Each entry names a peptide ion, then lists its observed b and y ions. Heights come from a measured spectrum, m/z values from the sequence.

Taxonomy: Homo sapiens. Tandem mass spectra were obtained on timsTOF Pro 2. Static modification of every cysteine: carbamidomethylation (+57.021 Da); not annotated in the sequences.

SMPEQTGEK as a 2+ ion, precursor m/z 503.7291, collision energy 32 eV
333.177 / 52 <y3> | 434.225 / 100 <y4> | 562.283 / 27 <y5> |
691.326 / 67 <y6> | 788.378 / 61 <y7>

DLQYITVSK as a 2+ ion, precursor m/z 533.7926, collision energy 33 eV
333.213 / 100 <y3> | 434.261 / 23 <y4> | 547.345 / 93 <y5> |
710.408 / 59 <y6> | 838.467 / 22 <y7>

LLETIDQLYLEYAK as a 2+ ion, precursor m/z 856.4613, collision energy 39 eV
227.175 / 14 <b2> | 356.218 / 24 <b3> | 381.213 / 100 <y3> |
457.266 / 51 <b4> | 510.256 / 50 <y4> | 570.350 / 46 <b5> |
623.340 / 54 <y5> | 685.377 / 22 <b6> | 786.403 / 20 <y6> |
813.435 / 13 <b7> | 899.487 / 28 <y7> | 926.519 / 18 <b8> |
1027.546 / 44 <y8> | 1089.583 / 13 <b9> | 1142.573 / 21 <y9> |
1202.667 / 11 <b10> | 1255.657 / 9 <y10> | 1356.705 / 13 <y11> |
1485.747 / 20 <y12> | 1494.773 / 14 <b12> | 1565.810 / 2 <b13>

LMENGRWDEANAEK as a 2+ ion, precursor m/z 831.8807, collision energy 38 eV
461.235 / 41 <y4> | 488.217 / 95 <b4> | 532.273 / 61 <y5> |
661.315 / 84 <y6> | 962.421 / 52 <y8> | 1002.446 / 86 <b8> |
1131.489 / 20 <b9> | 1316.569 / 71 <b11> | 1549.670 / 100 <y13>

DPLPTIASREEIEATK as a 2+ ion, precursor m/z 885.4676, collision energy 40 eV
326.171 / 100 <b3> | 448.240 / 51 <y4> | 708.393 / 68 <b7> |
975.511 / 15 <y8> | 1062.543 / 62 <y9> | 1133.580 / 93 <y10> |
1209.611 / 44 <b11> | 1444.764 / 32 <y13> | 1557.848 / 40 <y14>

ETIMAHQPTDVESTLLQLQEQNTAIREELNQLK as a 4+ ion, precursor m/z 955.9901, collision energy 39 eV
546.259 / 40 <b5> | 676.811 / 67 <b12++> | 683.318 / 40 <b6> |
714.894 / 50 <y12++> | 778.923 / 64 <y13++> | 811.377 / 8 <b7> |
827.393 / 7 <b15++> | 843.444 / 100 <y14++> | 883.935 / 68 <b16++> |
907.474 / 56 <y15++> | 964.016 / 54 <y16++> | 1009.477 / 34 <b9> |
1028.045 / 47 <y17++> | 1029.569 / 36 <y8> | 1068.536 / 66 <b19++> |
1084.587 / 49 <y18++> | 1124.504 / 32 <b10> | 1141.129 / 58 <y19++> |
1142.653 / 49 <y9> | 1223.573 / 17 <b11> | 1235.169 / 7 <y21++>

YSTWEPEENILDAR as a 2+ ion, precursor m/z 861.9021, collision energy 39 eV
246.156 / 16 <y2> | 352.150 / 19 <b3> | 361.183 / 18 <y3> |
474.267 / 28 <y4> | 538.230 / 18 <b4> | 587.351 / 13 <y5> |
667.272 / 32 <b5> | 701.394 / 4 <y6> | 830.437 / 18 <y7> |
893.368 / 10 <b7> | 959.479 / 15 <y8> | 1022.410 / 24 <b8> |
1056.532 / 100 <y9> | 1136.453 / 11 <b9> | 1185.575 / 36 <y10> |
1371.654 / 8 <y11> | 1477.648 / 7 <b12>

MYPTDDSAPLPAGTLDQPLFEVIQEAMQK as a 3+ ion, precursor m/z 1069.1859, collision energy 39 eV
406.212 / 11 <y3> | 477.249 / 62 <y4> | 538.276 / 100 <y9++> |
606.292 / 42 <y5> | 608.238 / 69 <b5> | 734.350 / 51 <y6> |
847.434 / 56 <y7> | 881.335 / 71 <b8> | 894.964 / 55 <y15++> |
946.503 / 76 <y8> | 973.998 / 86 <y17++> | 1058.043 / 81 <y19++> |
1091.471 / 55 <b10> | 1163.112 / 66 <y21++> | 1198.630 / 22 <y22++> |
1222.614 / 26 <y10> | 1316.583 / 41 <b13> | 1432.750 / 63 <y12>

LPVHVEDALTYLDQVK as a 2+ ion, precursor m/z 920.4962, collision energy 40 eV
374.240 / 100 <y3> | 489.267 / 29 <y4> | 602.351 / 53 <y5> |
790.409 / 76 <b7> | 974.531 / 78 <b9> | 979.546 / 48 <y8> |
1075.578 / 37 <b10> | 1294.652 / 14 <y11>

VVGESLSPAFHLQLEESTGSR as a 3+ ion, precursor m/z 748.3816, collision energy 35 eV
199.144 / 31 <b2> | 385.208 / 15 <b4> | 420.220 / 22 <y4> |
507.252 / 31 <y5> | 585.324 / 11 <b6> | 628.815 / 24 <y11++> |
636.295 / 10 <y6> | 672.356 / 11 <b7> | 702.349 / 21 <y12++> |
737.868 / 19 <y13++> | 765.337 / 13 <y7> | 786.394 / 56 <y14++> |
829.910 / 33 <y15++> | 878.421 / 17 <y8> | 886.452 / 19 <y16++> |
929.968 / 35 <y17++> | 994.490 / 31 <y18++> | 1006.480 / 21 <y9> |
1023.000 / 100 <y19++> | 1072.535 / 18 <y20++> | 1119.564 / 4 <y10> |
1403.691 / 29 <y12> | 1474.729 / 11 <y13>

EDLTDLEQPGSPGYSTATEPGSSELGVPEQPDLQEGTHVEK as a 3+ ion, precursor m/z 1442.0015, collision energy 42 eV
687.320 / 54 <b6> | 816.362 / 28 <b7> | 944.421 / 62 <b8> |
1167.066 / 100 <y22++> | 1185.527 / 69 <b11> | 1282.112 / 71 <y24++>

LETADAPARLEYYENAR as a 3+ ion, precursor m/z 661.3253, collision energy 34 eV
243.134 / 49 <b2> | 344.182 / 30 <b3> | 360.199 / 55 <y3> |
489.242 / 57 <y4> | 529.251 / 71 <y8++> | 530.246 / 37 <b5> |
652.305 / 41 <y5> | 691.347 / 54 <y11++> | 726.865 / 100 <y12++> |
784.379 / 44 <y13++> | 811.888 / 55 <b14++> | 815.368 / 40 <y6> |
819.897 / 93 <y14++> | 870.421 / 88 <y15++> | 925.474 / 27 <b9> |
934.942 / 50 <y16++> | 1057.495 / 41 <y8> | 1493.727 / 23 <b13>

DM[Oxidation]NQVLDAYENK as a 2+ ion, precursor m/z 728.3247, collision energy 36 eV
261.156 / 100 <y2> | 377.113 / 50 <b3> | 390.198 / 43 <y3> |
505.171 / 96 <b4> | 553.262 / 39 <y4> | 604.240 / 52 <b5> |
624.299 / 41 <y5> | 739.326 / 53 <y6> | 852.410 / 59 <y7> |
903.388 / 21 <b8> | 951.478 / 52 <y8> | 1079.537 / 21 <y9> |
1193.580 / 59 <y10>